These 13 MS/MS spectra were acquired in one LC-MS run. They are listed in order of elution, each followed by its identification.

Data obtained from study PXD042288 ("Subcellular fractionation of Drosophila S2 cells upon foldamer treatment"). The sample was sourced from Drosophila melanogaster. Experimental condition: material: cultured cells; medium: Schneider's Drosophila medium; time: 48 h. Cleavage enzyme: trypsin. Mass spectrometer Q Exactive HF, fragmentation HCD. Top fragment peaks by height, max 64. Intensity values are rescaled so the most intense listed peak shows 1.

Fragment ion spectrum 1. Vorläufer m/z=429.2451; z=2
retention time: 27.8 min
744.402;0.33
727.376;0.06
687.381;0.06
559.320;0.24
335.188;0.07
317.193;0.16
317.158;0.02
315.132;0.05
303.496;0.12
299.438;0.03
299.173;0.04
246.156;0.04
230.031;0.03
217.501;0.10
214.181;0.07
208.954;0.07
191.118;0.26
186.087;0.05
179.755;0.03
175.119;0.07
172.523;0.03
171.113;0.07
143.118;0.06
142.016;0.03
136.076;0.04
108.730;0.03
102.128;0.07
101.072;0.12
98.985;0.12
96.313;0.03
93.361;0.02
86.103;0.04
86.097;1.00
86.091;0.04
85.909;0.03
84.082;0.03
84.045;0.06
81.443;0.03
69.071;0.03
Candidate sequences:
* IGQEIAAR (99%)
Peak labels:
84.045 imm(E-H2O)
86.097 imm(L/I)
101.072 imm(Q)
143.118 a2
171.113 b2
175.119 y1
186.087 internal-GQ
246.156 y2
299.173 b3
315.132 internal-GQE
317.193 y3
335.188 y6-H2O++
559.320 y5
687.381 y6
727.376 y7-NH3
744.402 y7

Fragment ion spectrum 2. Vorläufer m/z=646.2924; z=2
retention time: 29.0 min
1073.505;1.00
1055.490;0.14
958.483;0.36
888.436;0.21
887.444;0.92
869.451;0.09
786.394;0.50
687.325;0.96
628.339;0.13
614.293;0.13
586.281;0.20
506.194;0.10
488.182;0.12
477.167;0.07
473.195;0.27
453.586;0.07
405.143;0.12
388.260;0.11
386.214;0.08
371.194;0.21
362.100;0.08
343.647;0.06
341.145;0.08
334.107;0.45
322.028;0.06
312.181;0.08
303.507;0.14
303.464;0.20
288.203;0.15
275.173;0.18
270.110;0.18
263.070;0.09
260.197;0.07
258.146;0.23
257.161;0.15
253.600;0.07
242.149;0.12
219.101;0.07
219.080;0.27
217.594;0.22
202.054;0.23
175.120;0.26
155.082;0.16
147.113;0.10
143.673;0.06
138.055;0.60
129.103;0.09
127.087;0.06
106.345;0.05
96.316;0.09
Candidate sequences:
* AM[+15.9949]DATVTIC[+58.0055]HR (90%)
Peak labels:
155.082 b2-CH4SO
175.120 y1
219.080 b2
263.070 internal-M[+15.9949]D
270.110 b3-CH4SO
312.181 y2
334.107 b3
341.145 b4-CH4SO
405.143 b4
473.195 y3
488.182 b5-H2O
506.194 b5
586.281 y4
614.293 parent-CH4SO++
687.325 y5
786.394 y6
887.444 y7
958.483 y8
1055.490 y9-H2O
1073.505 y9

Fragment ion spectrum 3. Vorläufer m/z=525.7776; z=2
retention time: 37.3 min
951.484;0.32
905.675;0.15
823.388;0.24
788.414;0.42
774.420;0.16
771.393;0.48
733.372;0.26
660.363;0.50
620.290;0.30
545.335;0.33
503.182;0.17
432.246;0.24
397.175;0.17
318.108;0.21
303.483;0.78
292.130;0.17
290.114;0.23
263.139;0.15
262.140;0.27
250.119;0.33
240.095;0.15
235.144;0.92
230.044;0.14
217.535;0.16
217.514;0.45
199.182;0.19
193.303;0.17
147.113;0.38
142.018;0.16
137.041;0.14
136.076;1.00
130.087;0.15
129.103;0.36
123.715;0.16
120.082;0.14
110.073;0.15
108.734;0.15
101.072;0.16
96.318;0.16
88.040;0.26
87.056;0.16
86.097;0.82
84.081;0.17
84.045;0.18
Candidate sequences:
* VYQDLGLDK (99%)
Peak labels:
84.045 imm(Q-NH3)
84.081 imm(K-NH3)
86.097 imm(L/I)
88.040 imm(D)
101.072 imm(Q)
129.103 y1-H2O
130.087 y1-NH3
136.076 imm(Y)
147.113 y1
235.144 a2
262.140 y2
263.139 b2
292.130 internal-YQ
432.246 y4
545.335 y5
660.363 y6
771.393 b7-H2O
788.414 y7
951.484 y8

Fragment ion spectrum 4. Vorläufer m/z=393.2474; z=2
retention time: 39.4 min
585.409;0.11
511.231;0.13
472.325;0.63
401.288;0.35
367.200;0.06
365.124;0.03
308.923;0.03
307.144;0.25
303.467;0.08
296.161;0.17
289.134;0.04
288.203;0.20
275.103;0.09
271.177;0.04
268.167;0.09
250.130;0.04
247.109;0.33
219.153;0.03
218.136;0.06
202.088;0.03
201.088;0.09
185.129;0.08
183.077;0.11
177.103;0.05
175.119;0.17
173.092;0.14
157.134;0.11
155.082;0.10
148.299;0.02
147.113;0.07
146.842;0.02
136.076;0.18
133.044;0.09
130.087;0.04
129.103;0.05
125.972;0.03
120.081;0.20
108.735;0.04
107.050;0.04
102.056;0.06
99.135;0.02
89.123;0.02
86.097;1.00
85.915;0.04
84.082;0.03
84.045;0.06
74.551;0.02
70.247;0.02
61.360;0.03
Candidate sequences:
* EAIALIR (99%)
Peak labels:
84.045 imm(E-H2O)
86.097 imm(L/I)
102.056 a1
157.134 internal-AI-CO
173.092 a2
175.119 y1
183.077 b2-H2O
185.129 internal-AI
201.088 b2
271.177 y2-NH3
288.203 y2
296.161 b3-H2O
367.200 b4-H2O
401.288 y3
472.325 y4
585.409 y5

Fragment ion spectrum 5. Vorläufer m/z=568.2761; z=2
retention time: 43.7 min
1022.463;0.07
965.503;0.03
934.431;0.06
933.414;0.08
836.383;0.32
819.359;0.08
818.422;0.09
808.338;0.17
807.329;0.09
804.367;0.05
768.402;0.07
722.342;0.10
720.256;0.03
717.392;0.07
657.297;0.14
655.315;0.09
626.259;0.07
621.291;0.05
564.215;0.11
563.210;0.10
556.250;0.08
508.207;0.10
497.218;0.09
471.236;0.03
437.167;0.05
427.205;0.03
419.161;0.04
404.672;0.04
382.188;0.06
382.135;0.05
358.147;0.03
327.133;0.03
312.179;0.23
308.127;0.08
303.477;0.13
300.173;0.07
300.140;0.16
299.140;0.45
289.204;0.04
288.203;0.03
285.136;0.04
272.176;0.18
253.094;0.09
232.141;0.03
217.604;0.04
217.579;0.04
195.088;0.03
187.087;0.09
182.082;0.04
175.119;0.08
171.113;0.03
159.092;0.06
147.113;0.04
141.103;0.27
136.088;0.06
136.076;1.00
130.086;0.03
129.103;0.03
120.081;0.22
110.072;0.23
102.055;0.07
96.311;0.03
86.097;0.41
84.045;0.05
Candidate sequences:
* LWNTLAEC[+58.0055]K (90%)
Peak labels:
84.045 imm(E-H2O)
86.097 imm(L/I)
102.055 imm(E)
129.103 y1-H2O
130.086 y1-NH3
147.113 y1
159.092 imm(W)
272.176 a2
300.173 b2
308.127 y2
419.161 y3-H2O
437.167 y3
508.207 y4
621.291 y5
722.342 y6
819.359 y7-NH3
836.383 y7
1022.463 y8

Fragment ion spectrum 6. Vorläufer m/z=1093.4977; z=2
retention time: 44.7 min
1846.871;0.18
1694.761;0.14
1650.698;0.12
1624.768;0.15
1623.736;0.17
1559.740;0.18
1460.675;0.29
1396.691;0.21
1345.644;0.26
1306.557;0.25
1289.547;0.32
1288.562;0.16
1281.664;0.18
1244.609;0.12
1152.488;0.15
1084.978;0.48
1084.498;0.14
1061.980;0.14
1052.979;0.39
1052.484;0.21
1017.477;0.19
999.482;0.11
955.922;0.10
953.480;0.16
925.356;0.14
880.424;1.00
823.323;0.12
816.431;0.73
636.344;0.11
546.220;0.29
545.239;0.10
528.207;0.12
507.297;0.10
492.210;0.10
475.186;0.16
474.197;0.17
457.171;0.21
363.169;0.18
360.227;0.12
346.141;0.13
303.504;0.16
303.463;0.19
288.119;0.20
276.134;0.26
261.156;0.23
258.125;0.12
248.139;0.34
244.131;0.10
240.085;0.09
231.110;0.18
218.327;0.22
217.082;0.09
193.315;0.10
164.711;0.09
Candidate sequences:
* QFSEAYDTNLHPM[Oxidation]EFVNK (99%)
Peak labels:
217.082 internal-SE
244.131 y2-NH3
248.139 a2
258.125 b2-H2O
261.156 y2
276.134 b2
288.119 internal-SEA
346.141 b3-NH3
360.227 y3
363.169 b3
474.197 b4-H2O
475.186 b4-NH3
492.210 b4
507.297 y4
545.239 b5-H2O
546.220 b5-NH3
636.344 y5
823.323 b7-H2O
880.424 y7
925.356 b8-NH3
953.480 y8-CH4SO
955.922 y16++
999.482 y8-H2O
1017.477 y8
1084.498 parent-H2O++
1084.978 parent-NH3++
1152.488 b10-NH3
1244.609 y10
1281.664 y11-CH4SO
1288.562 b11-H2O
1289.547 b11-NH3
1306.557 b11
1345.644 y11
1396.691 y12-CH4SO
1460.675 y12
1559.740 y13-CH4SO
1623.736 y13
1694.761 y14

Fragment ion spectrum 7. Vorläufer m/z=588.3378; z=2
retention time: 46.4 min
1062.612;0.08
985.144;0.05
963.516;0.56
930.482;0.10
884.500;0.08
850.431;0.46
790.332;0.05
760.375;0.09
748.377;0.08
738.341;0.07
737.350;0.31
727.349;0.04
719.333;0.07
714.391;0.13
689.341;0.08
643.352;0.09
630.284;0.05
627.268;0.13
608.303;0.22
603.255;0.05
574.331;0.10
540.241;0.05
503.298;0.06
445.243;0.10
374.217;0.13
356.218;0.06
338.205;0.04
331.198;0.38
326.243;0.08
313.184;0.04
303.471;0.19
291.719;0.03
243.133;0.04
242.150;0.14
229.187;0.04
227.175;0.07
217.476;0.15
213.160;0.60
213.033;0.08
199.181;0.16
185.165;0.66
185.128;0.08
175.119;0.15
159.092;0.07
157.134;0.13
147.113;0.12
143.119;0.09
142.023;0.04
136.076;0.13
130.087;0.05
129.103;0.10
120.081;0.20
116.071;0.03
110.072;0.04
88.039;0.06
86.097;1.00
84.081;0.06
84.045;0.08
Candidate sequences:
* IVILEYNPSK (99%)
Peak labels:
84.045 imm(E-H2O)
84.081 imm(K-NH3)
86.097 imm(L/I)
129.103 y1-H2O
130.087 y1-NH3
136.076 imm(Y)
147.113 y1
185.165 a2
199.181 internal-IL-CO
213.160 b2
227.175 internal-IL
243.133 internal-LE
313.184 y3-H2O
326.243 b3
331.198 y3
338.205 internal-ILE-H2O
356.218 internal-ILE
445.243 y4
608.303 y5
719.333 y6-H2O
737.350 y6
850.431 y7
963.516 y8

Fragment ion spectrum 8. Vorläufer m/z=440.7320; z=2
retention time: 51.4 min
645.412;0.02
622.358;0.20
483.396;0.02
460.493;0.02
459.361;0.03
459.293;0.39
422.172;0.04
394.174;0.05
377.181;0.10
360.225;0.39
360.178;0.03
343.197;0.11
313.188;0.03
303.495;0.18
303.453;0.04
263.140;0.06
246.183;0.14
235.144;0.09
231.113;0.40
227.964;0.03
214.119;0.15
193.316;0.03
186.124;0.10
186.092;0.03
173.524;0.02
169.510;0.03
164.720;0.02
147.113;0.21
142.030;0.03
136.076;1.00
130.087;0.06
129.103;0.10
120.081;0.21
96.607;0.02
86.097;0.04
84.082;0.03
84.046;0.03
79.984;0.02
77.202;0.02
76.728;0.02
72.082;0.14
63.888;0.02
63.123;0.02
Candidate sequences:
* [Gln->pyro-Glu]-QFYVNVK (99%)
Peak labels:
72.082 imm(V)
84.046 a1
84.082 imm(K-NH3)
120.081 imm(F)
129.103 y1-H2O
130.087 y1-NH3
136.076 imm(Y)
147.113 y1
186.124 internal-VN-CO
214.119 internal-VN
231.113 a2
235.144 internal-YV-CO
246.183 y2
263.140 internal-YV
313.188 internal-VNV
343.197 y3-NH3
360.225 y3
377.181 internal-YVN
394.174 a3
422.172 b3
459.293 y4
622.358 y5

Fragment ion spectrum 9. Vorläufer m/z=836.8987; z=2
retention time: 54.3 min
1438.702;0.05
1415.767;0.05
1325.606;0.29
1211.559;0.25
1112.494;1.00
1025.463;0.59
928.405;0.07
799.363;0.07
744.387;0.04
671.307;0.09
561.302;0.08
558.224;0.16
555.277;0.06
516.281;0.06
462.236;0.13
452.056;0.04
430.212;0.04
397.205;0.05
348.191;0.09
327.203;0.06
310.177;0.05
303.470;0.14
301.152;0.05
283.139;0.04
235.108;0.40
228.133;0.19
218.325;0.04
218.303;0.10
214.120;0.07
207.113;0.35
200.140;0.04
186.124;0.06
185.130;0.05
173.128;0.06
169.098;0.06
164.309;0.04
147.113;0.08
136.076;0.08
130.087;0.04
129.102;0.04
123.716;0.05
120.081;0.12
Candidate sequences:
* SFINVSPEQIC[+58.0055]SYK (90%)
Peak labels:
120.081 imm(F)
129.102 y1-H2O
130.087 y1-NH3
136.076 imm(Y)
147.113 y1
186.124 internal-NV-CO
200.140 internal-IN-CO
207.113 a2
214.120 internal-NV
228.133 internal-IN
235.108 b2
283.139 internal-NVS-H2O
301.152 internal-NVS
310.177 y2
327.203 internal-INV
348.191 b3
397.205 y3
462.236 b4
558.224 y4
561.302 b5
671.307 y5
799.363 y6
928.405 y7
1025.463 y8
1112.494 y9
1211.559 y10
1325.606 y11
1438.702 y12

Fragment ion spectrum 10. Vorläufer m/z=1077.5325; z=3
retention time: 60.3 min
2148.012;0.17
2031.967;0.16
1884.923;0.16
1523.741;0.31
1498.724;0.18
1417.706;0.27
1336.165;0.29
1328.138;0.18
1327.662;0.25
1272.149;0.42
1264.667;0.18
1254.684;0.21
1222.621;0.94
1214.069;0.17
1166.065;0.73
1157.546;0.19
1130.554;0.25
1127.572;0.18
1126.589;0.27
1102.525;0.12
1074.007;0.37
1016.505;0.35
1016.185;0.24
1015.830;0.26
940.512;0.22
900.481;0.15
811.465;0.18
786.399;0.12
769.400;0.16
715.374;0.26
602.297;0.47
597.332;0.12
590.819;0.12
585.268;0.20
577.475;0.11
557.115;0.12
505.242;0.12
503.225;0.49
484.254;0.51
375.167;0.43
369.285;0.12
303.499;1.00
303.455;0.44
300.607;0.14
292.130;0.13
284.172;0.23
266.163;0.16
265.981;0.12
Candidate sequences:
* NAPNYQVIAIDFNNSAEDKWETLIAEHK (99%)
Peak labels:
266.163 y2-H2O
284.172 y2
292.130 internal-YQ
375.167 internal-PNY
484.254 y4
503.225 internal-PNYQ
505.242 internal-NYQV
597.332 y5
602.297 internal-PNYQV
715.374 internal-PNYQVI
811.465 y7
940.512 y8
1016.505 y17++
1074.007 y18++
1126.589 y9
1130.554 y19++
1157.546 y20-NH3++
1166.065 y20++
1222.621 y21++
1254.684 y10
1272.149 y22++
1327.662 y23-NH3++
1336.165 y23++
1417.706 y24++
1498.724 y12
1884.923 y16
2031.967 y17

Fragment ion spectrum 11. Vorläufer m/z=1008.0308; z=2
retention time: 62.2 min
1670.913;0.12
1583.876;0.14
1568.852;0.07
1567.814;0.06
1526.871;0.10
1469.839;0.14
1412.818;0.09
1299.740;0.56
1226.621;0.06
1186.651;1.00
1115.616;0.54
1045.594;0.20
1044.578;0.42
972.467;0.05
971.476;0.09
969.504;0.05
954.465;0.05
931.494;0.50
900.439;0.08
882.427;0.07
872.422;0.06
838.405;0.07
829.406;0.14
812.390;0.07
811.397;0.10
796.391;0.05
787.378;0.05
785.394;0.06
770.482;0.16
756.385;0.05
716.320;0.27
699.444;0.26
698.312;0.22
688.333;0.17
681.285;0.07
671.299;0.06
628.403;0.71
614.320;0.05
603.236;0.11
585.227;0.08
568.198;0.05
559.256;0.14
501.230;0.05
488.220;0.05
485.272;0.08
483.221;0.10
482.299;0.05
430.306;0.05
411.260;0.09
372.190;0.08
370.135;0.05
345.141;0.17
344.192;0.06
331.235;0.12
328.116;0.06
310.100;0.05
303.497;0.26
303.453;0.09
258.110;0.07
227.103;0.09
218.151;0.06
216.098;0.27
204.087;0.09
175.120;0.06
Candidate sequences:
* SQESGGGLIAAIC[+58.0055]AAPTVLAK (90%)
Peak labels:
216.098 b2
218.151 y2
258.110 internal-QE
328.116 b3-NH3
331.235 y3
345.141 b3
411.260 internal-PTVL
430.306 y4
482.299 internal-PTVLA
585.227 b7-H2O
603.236 b7
628.403 y6
698.312 b8-H2O
699.444 y7
716.320 b8
770.482 y8
811.397 b9-H2O
812.390 b9-NH3
829.406 b9
882.427 b10-H2O
900.439 b10
931.494 y9
954.465 b11-NH3
971.476 b11
1044.578 y10
1115.616 y11
1186.651 y12
1299.740 y13
1412.818 y14
1469.839 y15
1526.871 y16
1583.876 y17
1670.913 y18

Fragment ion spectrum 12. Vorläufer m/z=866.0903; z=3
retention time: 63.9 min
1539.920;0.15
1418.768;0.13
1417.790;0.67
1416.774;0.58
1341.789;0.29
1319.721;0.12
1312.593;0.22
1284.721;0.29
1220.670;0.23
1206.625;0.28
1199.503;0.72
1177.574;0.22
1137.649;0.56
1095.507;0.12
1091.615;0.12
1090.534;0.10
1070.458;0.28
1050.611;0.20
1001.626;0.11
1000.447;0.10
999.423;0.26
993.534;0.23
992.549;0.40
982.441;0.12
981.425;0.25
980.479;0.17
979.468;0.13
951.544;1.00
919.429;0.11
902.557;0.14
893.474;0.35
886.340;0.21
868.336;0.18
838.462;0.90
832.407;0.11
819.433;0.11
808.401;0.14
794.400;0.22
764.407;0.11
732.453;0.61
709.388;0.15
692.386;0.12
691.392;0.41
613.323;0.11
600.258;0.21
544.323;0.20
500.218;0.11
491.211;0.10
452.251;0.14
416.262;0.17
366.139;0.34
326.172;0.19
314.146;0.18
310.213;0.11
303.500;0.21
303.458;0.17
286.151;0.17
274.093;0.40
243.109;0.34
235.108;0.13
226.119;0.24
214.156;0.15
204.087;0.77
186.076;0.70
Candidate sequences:
* SGHPTSC[+58.0055]ASIAEIM[+15.9949]SVLFFQQLR (90%)
Peak labels:
416.262 y3
491.211 b10-H2O++
500.218 b10++
544.323 y4
600.258 b12++
691.392 y5
838.462 y6
868.336 b9-H2O
886.340 b9
951.544 y7
981.425 b10-H2O
999.423 b10
1050.611 y8
1070.458 b11
1137.649 y9
1199.503 b12
1312.593 b13
Probable second peptide in the scan: AGNAPLDVVVQDVFGTK [z=2] - b3 243.109, b4 314.146, y4 452.251, y8 893.474, y9 992.549, y10 1091.615, y12 1319.721, y13 1416.774

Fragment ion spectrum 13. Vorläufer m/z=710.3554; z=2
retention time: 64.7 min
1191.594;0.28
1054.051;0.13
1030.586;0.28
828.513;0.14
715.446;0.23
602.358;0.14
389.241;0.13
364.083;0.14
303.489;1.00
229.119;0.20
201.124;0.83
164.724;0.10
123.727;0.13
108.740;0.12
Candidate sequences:
* DIC[+58.0055]SDILNVLEK (90%)
Peak labels:
201.124 a2
229.119 b2
364.083 internal-C[+58.0055]SD
389.241 y3
602.358 y5
715.446 y6
828.513 y7
1030.586 y9
1191.594 y10